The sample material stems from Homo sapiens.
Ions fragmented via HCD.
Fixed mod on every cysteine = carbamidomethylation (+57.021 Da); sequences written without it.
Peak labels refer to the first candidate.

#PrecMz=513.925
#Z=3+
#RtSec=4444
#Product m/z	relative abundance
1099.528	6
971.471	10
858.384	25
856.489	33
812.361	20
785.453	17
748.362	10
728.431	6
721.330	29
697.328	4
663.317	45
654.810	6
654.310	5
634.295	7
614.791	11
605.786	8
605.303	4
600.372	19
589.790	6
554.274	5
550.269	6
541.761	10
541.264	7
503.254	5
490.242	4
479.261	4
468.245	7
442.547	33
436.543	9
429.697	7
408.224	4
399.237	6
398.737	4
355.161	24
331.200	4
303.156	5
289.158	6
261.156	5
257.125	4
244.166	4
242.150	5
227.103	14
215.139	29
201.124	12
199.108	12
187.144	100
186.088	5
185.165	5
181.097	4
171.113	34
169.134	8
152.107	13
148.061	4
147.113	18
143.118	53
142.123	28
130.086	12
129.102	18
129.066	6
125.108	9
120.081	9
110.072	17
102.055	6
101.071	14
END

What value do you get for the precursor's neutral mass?
1538.753 Da, which is the difference m/z − 1.00728 multiplied by 3.

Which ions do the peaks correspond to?
148.061 y1+ +E; 503.254 y4+ +RQA; 634.295 y5+ +M; 721.330 y6+ +S; 858.384 y7+ +H; 429.697 y7++; 971.471 y8+ +L; 1099.528 y9+ +Q; 550.269 y9++; 614.791 y10++ +E; 663.317 y11++ +P; 442.547 y11+++; 215.139 b2+ +LT; 541.264 y9-H2O++; 541.761 y9-NH3++; 605.786 y10-H2O++; 654.310 y11-H2O++; 654.810 y11-NH3++; 187.144 a2+; 355.161 PEQ internal; 468.245 PEQL internal; 605.303 PEQLH internal; 101.071 imm. Q; 102.055 imm. E; 110.072 imm. H

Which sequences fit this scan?
LTPEQLHSMRQAE
Estimated confidence: very strong, 99%
Alternative assignments: nothing close